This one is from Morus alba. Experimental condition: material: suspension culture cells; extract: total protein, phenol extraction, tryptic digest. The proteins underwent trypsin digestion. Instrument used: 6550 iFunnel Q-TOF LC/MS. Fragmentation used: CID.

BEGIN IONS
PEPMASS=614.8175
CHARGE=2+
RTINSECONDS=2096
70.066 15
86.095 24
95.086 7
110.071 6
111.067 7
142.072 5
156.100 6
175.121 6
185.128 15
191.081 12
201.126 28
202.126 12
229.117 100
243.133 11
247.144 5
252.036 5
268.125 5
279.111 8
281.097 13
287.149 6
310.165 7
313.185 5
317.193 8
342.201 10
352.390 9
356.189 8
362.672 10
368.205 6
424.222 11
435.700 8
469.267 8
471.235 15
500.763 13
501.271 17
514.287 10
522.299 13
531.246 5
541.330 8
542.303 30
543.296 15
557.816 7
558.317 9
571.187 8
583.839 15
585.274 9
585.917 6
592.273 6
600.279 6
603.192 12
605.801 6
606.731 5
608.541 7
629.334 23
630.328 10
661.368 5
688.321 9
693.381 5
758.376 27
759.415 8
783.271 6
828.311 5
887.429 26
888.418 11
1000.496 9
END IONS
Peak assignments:
175.121	y1+ +R
317.193	y3+ +AA
542.303	y5+ +PQ
629.334	y6+ +S
758.376	y7+ +E
887.429	y8+ +E
1000.496	y9+ +L
500.763	y9++
229.117	b2+ +DL
342.201	b3+ +L
600.279	b5+ +EE
435.700	y8-NH3++
201.126	a2+
605.801	prec-H2O++
243.133	int(LE)
70.066	P immonium
86.095	L/I immonium
Leading candidate: DLLEESPQAAR (strong)
PTMs: none
Monoisotopic mass: 1227.6095 Da
Precursor mass error: +8.9 ppm
Protein match: Actin-related protein 4 (L484_003016, W9R529)
Position in protein: 333-343
Observed mass: 1227.620 Da